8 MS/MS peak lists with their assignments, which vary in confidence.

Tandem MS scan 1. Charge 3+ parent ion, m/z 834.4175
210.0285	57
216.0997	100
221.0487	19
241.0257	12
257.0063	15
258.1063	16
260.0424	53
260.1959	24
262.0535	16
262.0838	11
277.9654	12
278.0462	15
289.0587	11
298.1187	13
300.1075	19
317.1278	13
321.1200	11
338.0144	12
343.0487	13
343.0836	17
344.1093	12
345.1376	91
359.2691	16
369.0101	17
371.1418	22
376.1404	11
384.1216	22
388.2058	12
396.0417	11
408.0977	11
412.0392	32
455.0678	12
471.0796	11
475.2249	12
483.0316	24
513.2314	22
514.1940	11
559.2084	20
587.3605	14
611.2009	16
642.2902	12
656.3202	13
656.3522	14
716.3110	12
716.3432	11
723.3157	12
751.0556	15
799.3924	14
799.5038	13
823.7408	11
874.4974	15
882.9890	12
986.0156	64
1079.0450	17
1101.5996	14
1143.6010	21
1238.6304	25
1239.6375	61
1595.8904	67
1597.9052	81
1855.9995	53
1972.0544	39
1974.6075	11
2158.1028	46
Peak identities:
ion	m/z
b(2)	216.0997
y(2)	260.1959
b(3)	345.1376
y(3)	359.2691
b(4)-NH3	514.1940
y(17)²⁺	986.0156
y(18)²⁺	1079.0450
y(16)	1855.9995
Candidate: SQEWDC[Carbamidomethyl]VPISALREENIDVLK (prob. 0.90)

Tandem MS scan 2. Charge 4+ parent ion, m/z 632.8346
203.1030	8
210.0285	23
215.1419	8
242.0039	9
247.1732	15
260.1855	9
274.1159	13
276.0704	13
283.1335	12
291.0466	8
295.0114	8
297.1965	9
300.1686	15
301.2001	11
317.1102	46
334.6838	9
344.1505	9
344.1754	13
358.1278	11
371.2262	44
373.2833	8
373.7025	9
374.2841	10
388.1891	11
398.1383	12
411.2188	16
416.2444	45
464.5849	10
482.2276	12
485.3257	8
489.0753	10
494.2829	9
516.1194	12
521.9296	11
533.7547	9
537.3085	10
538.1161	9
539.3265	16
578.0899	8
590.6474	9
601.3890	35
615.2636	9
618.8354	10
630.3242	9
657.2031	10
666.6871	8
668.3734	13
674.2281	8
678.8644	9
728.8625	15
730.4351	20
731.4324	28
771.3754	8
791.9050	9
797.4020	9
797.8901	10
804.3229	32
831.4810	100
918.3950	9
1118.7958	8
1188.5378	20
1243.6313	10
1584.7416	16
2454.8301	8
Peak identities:
ion	m/z
y(5)²⁺	301.2001
b(3)	317.1102
internal IEK	371.2262
y(3)	373.2833
y(7)²⁺	416.2444
y(9)²⁺	537.3085
y(5)	601.3890
y(6)	730.4351
b(7)	804.3229
y(7)	831.4810
b(14)	1584.7416
Candidate: DSNVDC[Carbamidomethyl]IIEKLPAEITEVELLK (prob. 0.90)

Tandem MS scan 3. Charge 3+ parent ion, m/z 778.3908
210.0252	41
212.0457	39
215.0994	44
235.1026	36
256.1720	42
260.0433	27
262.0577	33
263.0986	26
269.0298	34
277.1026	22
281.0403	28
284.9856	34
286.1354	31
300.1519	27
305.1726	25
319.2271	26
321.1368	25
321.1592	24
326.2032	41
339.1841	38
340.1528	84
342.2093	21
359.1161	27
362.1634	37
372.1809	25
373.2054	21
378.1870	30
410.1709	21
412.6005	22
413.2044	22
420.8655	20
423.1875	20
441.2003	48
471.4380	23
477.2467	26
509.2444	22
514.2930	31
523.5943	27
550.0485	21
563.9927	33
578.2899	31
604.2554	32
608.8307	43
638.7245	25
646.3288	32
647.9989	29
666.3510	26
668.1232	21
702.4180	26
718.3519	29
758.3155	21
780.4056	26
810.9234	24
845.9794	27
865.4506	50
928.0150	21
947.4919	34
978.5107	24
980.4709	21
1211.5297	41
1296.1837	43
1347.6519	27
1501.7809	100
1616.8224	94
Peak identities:
ion	m/z
b(3)	340.1528
a(4)	413.2044
b(4)-H2O	423.1875
b(4)	441.2003
b(5)	604.2554
y(10)²⁺	608.8307
y(11)²⁺	666.3510
y(15)²⁺	865.4506
y(13)	1501.7809
y(14)	1616.8224
Candidate: [Gln->pyro-Glu]-QLDTYLDGIDDLKTLEDQVR (prob. 0.90)

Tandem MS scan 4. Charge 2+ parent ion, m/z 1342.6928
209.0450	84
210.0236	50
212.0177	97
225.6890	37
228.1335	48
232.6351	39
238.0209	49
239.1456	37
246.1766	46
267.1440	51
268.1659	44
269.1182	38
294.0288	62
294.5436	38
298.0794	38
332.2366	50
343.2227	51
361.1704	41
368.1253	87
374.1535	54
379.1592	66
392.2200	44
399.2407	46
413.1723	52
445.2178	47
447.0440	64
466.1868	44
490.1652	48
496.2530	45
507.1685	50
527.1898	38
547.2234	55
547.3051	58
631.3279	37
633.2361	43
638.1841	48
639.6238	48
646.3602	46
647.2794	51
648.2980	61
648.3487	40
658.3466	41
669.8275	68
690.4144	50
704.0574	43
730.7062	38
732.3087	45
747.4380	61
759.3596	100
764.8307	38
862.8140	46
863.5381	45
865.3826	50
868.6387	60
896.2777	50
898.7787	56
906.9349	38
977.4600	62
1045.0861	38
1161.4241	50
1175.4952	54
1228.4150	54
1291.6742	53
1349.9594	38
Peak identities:
ion	m/z
y(2)	246.1766
b(5)	466.1868
y(5)	547.3051
y(6)-NH3	631.3279
y(6)	648.3487
b(10)	977.4600
Candidate: SSAGYNLNGLFVGSEGTLGIVTEATVK (prob. 0.60)

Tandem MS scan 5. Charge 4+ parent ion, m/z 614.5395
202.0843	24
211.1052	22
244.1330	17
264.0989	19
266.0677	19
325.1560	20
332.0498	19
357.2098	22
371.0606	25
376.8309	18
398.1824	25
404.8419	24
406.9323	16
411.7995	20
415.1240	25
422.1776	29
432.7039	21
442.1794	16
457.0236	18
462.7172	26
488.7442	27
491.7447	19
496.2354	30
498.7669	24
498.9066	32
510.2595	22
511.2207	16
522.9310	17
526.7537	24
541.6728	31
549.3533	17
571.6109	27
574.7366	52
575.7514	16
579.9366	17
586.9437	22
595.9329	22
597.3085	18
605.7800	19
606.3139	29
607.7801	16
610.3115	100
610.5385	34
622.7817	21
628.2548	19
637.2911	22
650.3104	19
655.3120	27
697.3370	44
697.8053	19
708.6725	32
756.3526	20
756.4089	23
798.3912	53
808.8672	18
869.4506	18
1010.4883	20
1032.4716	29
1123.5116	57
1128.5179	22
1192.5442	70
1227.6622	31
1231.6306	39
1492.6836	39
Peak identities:
ion	m/z
b(6)²⁺	325.1560
b(10)-H2O²⁺	496.2354
b(17)³⁺	586.9437
b(12)²⁺	605.7800
y(6)	610.3115
b(13)²⁺	655.3120
y(7)	697.3370
y(22)³⁺	756.3526
y(8)	798.3912
y(10)	1032.4716
b(11)	1123.5116
y(11)-H2O	1128.5179
b(12)-H2O	1192.5442
b(15)-H2O	1492.6836
Candidate: TSSHVHSSSVNSVNSFTSTTSSSK (prob. 0.90)

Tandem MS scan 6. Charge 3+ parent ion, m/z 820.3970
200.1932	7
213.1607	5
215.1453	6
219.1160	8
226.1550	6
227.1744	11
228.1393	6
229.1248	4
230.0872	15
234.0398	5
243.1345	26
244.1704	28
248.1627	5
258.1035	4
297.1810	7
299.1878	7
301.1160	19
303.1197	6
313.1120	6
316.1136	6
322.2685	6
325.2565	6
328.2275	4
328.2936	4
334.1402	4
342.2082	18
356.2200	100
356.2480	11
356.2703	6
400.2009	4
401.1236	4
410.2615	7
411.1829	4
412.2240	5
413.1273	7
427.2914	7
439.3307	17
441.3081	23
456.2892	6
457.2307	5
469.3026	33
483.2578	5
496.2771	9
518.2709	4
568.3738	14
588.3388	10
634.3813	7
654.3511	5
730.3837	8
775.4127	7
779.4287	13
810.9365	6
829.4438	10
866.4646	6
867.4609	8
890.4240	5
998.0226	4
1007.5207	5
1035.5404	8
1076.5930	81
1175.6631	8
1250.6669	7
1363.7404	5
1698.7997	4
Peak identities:
ion	m/z
y(2)-H2O	226.1550
y(2)	244.1704
b(3)	301.1160
y(13)²⁺	775.4127
y(14)²⁺	810.9365
y(11)	1250.6669
y(12)	1363.7404
Candidate: NDAFEDFAWLTKGEISEYVPK (prob. 0.90)

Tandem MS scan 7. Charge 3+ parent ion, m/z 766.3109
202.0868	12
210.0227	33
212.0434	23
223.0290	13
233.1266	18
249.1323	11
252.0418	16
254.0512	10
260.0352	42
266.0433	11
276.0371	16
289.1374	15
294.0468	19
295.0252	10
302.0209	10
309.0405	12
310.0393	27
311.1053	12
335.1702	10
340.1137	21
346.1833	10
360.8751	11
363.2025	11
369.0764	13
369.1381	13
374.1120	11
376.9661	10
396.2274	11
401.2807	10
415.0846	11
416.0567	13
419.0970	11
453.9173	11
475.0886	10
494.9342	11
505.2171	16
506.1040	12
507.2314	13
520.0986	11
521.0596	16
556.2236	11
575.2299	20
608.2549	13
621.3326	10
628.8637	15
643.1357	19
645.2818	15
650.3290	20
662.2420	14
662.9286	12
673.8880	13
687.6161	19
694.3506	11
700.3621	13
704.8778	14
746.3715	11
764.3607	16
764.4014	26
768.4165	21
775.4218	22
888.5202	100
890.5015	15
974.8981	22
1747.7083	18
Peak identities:
ion	m/z
y(16)²⁺	974.8981
y(14)	1747.7083
Candidate: FSNSNSSLYEC[Carbamidomethyl]RDADEC[Carbamidomethyl]SR (prob. 0.60)

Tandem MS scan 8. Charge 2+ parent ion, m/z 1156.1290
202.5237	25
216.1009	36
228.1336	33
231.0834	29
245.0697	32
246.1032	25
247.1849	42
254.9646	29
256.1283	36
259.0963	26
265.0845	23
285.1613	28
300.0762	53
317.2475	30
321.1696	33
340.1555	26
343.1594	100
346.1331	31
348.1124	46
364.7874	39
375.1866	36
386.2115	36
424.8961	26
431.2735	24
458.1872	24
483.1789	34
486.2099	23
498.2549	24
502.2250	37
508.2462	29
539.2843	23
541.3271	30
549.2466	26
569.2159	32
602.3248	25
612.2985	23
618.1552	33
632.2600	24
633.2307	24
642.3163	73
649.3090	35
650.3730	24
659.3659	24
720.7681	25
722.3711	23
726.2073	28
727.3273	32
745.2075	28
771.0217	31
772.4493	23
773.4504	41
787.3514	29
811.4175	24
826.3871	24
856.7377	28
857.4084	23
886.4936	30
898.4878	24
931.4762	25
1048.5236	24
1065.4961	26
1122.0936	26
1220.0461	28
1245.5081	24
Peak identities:
ion	m/z
b(6)-H2O	612.2985
y(6)	659.3659
b(7)-NH3	727.3273
y(7)	772.4493
b(8)-NH3	826.3871
y(8)	886.4936
Candidate: LSLNDSNVQIIEVNLVENAVK (prob. 0.60)

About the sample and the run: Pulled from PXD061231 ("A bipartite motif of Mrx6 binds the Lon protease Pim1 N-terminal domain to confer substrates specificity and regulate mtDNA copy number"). Sample organism: Saccharomyces cerevisiae. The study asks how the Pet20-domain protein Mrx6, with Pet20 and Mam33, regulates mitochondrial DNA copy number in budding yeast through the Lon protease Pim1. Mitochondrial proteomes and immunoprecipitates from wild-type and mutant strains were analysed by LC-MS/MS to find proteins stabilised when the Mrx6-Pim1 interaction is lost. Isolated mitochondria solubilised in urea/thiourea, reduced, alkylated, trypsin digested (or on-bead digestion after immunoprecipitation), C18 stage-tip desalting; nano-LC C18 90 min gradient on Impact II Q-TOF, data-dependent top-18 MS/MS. Proteins were cut into peptides with trypsin. Spectra from impact II. Note that fragments of known charge are reported as if singly charged.